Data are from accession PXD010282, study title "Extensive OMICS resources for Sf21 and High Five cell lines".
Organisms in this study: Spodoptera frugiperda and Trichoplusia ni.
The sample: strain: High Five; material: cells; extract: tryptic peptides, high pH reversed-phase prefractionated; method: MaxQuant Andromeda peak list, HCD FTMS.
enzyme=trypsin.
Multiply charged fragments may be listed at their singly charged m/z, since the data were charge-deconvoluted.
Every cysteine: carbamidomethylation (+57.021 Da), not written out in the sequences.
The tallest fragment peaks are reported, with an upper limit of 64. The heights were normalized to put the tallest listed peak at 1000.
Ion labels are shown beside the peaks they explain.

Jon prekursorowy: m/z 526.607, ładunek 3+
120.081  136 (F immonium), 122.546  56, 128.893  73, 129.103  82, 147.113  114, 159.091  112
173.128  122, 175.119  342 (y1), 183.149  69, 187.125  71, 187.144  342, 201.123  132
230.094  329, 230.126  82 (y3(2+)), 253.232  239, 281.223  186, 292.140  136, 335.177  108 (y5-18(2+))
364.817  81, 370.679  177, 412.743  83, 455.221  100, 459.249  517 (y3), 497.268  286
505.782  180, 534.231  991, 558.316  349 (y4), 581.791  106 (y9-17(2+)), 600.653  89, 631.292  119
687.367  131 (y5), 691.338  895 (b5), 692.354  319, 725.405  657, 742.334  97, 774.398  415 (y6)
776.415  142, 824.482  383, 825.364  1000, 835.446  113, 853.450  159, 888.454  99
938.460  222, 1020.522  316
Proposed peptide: LREYELSEVFHR
Probability correct: 99%
Other possibilities: -
Formula: C71H108N20O21 | Intensity explained: 29% | Measured neutral mass: 1576.799 Da